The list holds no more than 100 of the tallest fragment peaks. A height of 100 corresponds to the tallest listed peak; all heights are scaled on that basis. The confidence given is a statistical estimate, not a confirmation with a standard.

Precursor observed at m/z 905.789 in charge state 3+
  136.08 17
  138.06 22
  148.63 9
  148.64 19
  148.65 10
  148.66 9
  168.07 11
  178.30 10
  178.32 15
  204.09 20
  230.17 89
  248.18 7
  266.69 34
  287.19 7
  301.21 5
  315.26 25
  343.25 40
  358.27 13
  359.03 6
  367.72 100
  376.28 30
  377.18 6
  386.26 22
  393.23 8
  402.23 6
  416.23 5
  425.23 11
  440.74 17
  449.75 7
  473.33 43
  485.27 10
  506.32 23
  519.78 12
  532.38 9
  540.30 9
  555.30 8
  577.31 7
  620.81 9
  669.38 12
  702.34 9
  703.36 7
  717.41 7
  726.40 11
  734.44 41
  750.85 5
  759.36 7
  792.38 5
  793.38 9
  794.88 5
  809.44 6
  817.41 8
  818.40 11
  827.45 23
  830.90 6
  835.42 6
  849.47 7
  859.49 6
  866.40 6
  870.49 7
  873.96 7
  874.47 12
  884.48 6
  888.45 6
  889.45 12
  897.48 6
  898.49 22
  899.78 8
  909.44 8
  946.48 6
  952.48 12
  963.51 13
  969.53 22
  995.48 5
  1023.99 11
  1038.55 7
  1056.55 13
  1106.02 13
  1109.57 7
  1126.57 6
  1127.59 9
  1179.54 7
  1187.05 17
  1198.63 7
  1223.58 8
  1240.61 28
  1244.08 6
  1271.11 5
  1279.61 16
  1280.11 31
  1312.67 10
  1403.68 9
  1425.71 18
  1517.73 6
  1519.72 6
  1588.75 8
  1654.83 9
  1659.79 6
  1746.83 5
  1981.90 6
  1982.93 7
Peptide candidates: {"[TMT6plex]-IYYGTAASAANYGGYGGN[Deamidated]SDRK[TMT6plex]": "very high"}
Modified residues: a TMT 6/10/11-plex tag on the N-terminus, deamidation on N18 and a TMT 6/10/11-plex tag on K22; Share of listed intensity explained: 58%; Cleavages seen: 18 of 21
Peak identities:
136.08 → immonium Y
230.17 → tag ion
266.69 → y2++
315.26 → a1
343.25 → b1
358.27 → y1-H2O
367.72 → y4++
376.28 → y1
416.23 → y5-H2O++
425.23 → y5++
506.32 → b2
532.38 → y2
620.81 → y10++
669.38 → b3
702.34 → y11++
717.41 → y4-NH3
726.40 → b4
734.44 → y4
750.85 → y12-NH3++
759.36 → y12++
794.88 → y13++
809.44 → b5-H2O
827.45 → b5
849.47 → y5
898.49 → b6
899.78 → precursor-H2O+++
909.44 → y16++
946.48 → y7-NH3
963.51 → y7
969.53 → b7
995.48 → y18++
1023.99 → y19++
1038.55 → b8-H2O
1056.55 → b8
1126.57 → y8
1127.59 → b9
1187.05 → y21++
1198.63 → b10
1223.58 → y10-NH3
1240.61 → y10
1312.67 → b11
1403.68 → y11
1517.73 → y12
1588.75 → y13
1659.79 → y14
1746.83 → y15
1981.90 → b18

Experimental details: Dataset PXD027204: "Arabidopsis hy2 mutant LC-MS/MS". The biological material was derived from Arabidopsis thaliana. The peptides result from digestion with trypsin. Note that the data were acquired on Orbitrap Fusion Lumos with HCD fragmentation.